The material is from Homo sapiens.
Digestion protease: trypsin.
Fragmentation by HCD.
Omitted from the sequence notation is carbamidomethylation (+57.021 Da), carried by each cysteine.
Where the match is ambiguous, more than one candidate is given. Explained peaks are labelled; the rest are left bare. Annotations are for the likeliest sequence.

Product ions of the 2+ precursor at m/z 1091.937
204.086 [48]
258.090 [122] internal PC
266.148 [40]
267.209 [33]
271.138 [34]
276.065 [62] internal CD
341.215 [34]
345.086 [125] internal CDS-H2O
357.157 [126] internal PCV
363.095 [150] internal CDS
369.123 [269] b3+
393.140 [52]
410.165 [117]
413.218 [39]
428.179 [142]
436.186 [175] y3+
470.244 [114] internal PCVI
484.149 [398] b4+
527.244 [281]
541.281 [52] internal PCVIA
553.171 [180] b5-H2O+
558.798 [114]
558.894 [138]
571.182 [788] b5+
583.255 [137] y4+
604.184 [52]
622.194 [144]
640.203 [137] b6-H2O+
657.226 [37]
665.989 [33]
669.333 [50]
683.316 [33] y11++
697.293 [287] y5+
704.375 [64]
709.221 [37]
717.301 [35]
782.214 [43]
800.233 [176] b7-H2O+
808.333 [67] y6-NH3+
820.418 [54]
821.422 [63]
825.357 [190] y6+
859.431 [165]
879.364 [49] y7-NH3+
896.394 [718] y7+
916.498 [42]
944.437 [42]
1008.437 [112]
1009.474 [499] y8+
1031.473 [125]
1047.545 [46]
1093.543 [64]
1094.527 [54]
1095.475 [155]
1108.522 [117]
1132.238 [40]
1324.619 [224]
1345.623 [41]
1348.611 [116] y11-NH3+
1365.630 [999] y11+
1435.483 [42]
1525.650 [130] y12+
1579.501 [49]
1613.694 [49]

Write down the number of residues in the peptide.
The peptide is 18 residues long.

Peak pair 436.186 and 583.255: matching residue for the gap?
The two peaks differ by 147.069; this matches phenylalanine (F), residue mass 147.068.

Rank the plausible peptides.
[Gln->pyro-Glu]-QPCDSSCPCVIAQNFCEK - confident, 99%

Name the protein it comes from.
Histone-lysine N-methyltransferase EZH2 (EZH2, Q15910), residues 528 to 545.